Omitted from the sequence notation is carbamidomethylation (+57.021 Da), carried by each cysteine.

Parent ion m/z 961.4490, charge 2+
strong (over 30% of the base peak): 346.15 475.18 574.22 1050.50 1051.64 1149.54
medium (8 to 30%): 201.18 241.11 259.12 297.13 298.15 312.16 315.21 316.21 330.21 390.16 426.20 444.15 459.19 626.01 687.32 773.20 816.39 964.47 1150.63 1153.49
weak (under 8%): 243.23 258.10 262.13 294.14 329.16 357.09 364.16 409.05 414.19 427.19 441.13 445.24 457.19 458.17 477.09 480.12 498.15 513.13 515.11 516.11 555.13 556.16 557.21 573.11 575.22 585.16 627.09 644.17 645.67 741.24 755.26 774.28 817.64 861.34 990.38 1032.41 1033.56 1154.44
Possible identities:
  FNQLEHYESAAFFYR [0.80]
  something else [0.20]
Fragment ions: y(7) at 861.34 | y(8) at 990.38 | y(9) at 1153.49 | b(2) at 262.13 | b(3) at 390.16 | a(4) at 475.18 | a(6) at 741.24 | a(8) at 1033.56 | y(9) isotope at 1154.44

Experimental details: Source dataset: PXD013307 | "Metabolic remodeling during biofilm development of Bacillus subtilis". The sample was prepared from Bacillus subtilis subsp. subtilis NCIB 3610 = ATCC 6051 = DSM 10. Experimental condition: strain: NCIB 3610; material: pellicle biofilm cells; time: 32 h. Proteins were cut into peptides with trypsin. The spectra were recorded with HCD fragmentation. Expect fragment mass errors of up to 0.5 m/z.